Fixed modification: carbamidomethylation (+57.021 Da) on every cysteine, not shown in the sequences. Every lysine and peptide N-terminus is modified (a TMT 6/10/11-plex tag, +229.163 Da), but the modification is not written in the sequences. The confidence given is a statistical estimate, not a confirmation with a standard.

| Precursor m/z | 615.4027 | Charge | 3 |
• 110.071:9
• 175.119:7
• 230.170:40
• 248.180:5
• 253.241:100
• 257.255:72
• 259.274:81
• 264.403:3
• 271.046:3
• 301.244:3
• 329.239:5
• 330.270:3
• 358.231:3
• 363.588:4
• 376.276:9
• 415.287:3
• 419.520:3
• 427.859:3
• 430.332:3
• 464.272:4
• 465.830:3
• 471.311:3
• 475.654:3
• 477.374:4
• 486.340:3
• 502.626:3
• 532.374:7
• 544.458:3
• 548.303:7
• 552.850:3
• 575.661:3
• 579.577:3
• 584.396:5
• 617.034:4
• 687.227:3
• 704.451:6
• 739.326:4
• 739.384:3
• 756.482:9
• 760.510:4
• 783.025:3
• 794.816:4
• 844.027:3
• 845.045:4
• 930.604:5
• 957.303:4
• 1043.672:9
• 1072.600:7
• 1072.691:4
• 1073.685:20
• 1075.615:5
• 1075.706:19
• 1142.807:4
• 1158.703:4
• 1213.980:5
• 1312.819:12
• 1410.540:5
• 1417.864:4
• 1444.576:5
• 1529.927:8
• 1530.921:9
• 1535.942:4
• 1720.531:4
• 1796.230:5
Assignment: VKDLLGLDKR (very likely)
PTMs: only the fixed ones
Formula: C75[13C]12H153N18[15N]3O21
Theoretical neutral mass: 1843.1864 Da
Mass error: -0.0 ppm
Matched intensity: 15%
Protein match: Calcyclin-binding protein (MGAL_10B089095, A0A8B6CEY4)
Species: Mytilus galloprovincialis
What each peak is: 175.119 y1; 230.170 cleaved tag; 301.244 a1; 329.239 b1; 532.374 y2; 930.604 y6; 1043.672 y7; 1158.703 y8; 1312.819 b8

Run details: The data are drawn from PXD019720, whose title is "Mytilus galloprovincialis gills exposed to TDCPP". The sample originates from Mytilus galloprovincialis. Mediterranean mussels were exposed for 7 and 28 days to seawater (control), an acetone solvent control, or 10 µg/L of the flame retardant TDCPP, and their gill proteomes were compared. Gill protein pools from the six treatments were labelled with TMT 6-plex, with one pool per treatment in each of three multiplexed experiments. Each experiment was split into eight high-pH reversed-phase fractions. Sample conditions: run type: fraction series; material: gills; mixed conditions: control, solvent control (acetone) and TDCPP 10 µg/L at 7 and 28 days; extract: high pH reversed-phase peptide fraction; fraction: fraction 8. Enzyme used for proteolysis: trypsin. Spectra from LTQ Orbitrap Elite.